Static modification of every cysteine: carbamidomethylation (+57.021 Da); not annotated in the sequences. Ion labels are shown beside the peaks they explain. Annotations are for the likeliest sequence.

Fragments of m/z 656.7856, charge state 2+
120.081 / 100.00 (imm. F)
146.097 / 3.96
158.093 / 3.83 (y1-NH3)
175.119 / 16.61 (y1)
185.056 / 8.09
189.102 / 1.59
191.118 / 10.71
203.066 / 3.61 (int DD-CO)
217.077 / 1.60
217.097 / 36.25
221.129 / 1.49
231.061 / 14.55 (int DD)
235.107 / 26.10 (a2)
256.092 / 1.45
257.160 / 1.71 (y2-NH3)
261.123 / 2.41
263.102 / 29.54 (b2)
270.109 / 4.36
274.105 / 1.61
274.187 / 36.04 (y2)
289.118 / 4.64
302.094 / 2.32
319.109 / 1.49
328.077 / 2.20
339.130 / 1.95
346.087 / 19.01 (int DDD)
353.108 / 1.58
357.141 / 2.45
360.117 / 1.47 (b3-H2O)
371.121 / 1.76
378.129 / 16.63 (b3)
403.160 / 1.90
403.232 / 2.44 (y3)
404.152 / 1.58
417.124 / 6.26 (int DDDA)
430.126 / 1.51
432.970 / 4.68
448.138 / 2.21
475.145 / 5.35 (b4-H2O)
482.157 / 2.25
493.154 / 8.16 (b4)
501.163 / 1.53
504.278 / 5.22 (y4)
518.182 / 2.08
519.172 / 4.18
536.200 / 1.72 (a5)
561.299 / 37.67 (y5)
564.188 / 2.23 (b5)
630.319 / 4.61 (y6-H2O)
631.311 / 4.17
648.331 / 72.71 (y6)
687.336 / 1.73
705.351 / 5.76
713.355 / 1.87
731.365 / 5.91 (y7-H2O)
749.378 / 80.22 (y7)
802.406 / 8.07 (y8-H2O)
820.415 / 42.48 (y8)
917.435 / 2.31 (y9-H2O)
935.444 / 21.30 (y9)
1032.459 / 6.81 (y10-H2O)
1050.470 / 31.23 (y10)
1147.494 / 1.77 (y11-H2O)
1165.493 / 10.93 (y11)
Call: FDDDATSGTEVR (secure)
PTMs: none | Cleavages seen: 11 of 11 | Protein: Protein kinase C and casein kinase substrate in neurons protein 2 (PACSIN2, Q9UNF0) | Taxon: Homo sapiens | Measured neutral mass: 1311.557 Da | Residues whose order the peaks leave open: none

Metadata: Taxon: Homo sapiens. Precursors were fragmented using HCD.